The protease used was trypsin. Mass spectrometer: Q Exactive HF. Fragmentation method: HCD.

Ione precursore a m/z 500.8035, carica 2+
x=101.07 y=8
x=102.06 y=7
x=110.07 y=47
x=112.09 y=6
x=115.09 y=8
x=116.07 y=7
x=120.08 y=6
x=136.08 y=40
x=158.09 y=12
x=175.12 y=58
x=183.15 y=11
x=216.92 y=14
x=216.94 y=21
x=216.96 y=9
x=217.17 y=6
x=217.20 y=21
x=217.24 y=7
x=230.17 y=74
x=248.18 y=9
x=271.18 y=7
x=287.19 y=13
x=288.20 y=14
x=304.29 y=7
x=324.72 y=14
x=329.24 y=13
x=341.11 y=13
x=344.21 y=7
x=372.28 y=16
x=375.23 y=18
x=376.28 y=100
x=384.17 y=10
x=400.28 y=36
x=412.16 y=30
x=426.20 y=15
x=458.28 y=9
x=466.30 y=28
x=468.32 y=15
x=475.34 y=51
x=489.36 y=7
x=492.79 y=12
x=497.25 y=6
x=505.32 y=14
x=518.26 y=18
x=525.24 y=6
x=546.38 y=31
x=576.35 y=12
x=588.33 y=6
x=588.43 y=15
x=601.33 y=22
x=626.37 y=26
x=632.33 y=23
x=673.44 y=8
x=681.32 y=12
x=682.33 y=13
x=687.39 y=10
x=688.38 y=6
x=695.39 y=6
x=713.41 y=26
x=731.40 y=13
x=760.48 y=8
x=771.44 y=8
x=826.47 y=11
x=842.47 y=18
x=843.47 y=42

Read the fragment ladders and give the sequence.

Since the precursor at m/z 500.8035 has charge 2+, its neutral mass is 999.592 Da.

The y ions, taken from the C-terminus, build up from water plus a proton (19.018):
y1 175.12: +156.10 = R
y2 288.20: +113.08 = L/I
y3 375.23: +87.03 = S
y5 601.33: +226.10 = maybe E + P; order not shown
Last y -> MH+ (whole peptide): 399.27 = maybe A + V, or G + L/I, after taking off the terminal +229.16; order not shown

b series | from N-terminus | start H+ (1.007):
b1 287.19: +286.18 = G with the terminal +229.16
b2 400.28: +113.09 = L/I
b4 626.37: +226.09 = maybe E + P; order not shown
b5 713.41: +87.04 = S
Delta mass, final b ion to full peptide (MH+ minus water): 269.18 = maybe L/I + R; order not shown

From these steps alone: [TMT6plex]-GL<gap 226.09>SLR. Mass does not tell L from I, so L stands for either.

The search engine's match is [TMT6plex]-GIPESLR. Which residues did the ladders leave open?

226.09: PE, 226.095 by calculation
Whole peptide: calculated 999.592 Da, measured 999.592.

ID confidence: good, 95%
Annotated peaks: {"Imm-E": 102.06, "Imm-R-17": 112.09, "y1-17": 158.09, "y1": 175.12, "intact tag": 230.17, "y2-17": 271.18, "b1": 287.19, "y2": 288.20, "a2": 372.28, "y3": 375.23, "b2": 400.28, "y5": 601.33, "b4": 626.37, "b5-18": 695.39, "b5": 713.41}